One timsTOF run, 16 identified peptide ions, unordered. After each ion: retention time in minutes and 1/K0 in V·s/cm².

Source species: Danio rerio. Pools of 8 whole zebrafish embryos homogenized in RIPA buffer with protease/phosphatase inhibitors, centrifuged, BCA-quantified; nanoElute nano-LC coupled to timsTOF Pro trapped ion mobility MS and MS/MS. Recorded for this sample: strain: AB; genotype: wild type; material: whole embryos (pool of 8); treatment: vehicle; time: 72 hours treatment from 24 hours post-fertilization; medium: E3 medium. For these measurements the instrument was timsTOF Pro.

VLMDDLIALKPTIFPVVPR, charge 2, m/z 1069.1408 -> 1/K0 1.282, RT 69.2 min
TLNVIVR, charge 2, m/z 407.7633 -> 1/K0 0.734, RT 67.0 min
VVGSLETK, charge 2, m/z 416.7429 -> 1/K0 0.731, RT 22.0 min
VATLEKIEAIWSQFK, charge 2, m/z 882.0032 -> 1/K0 1.104, RT 69.0 min
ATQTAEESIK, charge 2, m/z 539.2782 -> 1/K0 0.810, RT 17.7 min
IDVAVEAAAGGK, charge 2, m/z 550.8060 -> 1/K0 0.829, RT 53.0 min
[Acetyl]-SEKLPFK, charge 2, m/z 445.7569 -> 1/K0 0.813, RT 63.0 min
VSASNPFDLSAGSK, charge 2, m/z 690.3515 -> 1/K0 0.927, RT 63.3 min
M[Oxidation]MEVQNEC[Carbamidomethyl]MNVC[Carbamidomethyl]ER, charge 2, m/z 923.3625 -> 1/K0 1.058, RT 50.0 min
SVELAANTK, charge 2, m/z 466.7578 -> 1/K0 0.779, RT 22.7 min
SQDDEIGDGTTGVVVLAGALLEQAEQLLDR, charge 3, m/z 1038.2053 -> 1/K0 1.241, RT 70.0 min
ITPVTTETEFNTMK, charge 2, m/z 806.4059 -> 1/K0 1.011, RT 62.2 min
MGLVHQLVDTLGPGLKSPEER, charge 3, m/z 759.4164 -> 1/K0 0.902, RT 69.6 min
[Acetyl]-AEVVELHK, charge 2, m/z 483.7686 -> 1/K0 0.805, RT 58.3 min
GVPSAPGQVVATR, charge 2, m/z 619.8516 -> 1/K0 0.856, RT 52.2 min
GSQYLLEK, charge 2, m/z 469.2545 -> 1/K0 0.789, RT 55.6 min